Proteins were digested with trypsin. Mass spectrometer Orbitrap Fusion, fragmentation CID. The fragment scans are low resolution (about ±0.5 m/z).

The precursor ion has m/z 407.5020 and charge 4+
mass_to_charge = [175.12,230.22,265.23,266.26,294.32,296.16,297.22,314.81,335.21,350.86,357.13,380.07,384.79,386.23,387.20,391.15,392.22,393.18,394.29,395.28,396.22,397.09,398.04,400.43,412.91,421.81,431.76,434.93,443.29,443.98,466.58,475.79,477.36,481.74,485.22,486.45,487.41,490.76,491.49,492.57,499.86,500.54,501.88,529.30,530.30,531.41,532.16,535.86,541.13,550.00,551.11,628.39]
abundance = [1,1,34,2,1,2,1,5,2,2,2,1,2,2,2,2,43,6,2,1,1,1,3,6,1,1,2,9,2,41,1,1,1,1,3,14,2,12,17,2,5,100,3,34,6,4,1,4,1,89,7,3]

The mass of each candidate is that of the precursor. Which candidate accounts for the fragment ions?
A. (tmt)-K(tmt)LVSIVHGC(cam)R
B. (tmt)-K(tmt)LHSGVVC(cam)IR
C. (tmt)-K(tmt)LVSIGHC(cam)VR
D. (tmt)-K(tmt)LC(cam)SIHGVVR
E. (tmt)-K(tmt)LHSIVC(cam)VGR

Choice A, (tmt)-K(tmt)LVSIVHGC(cam)R. Compare the matched b and y ions: 16 for A, 8 for B, 10 for C, 4 for D and 7 for E.

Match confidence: 0.99
Peak assignments: 265.23 y4++, 314.81 y5++, 392.22 y3, 393.18 y3 isotope, 400.43 b3++, 434.93 b4-H2O++, 443.98 b4++, 491.49 b5-H2O++, 500.54 b5++, 529.30 y4, 530.30 y4 isotope, 550.00 b6++, 628.39 y5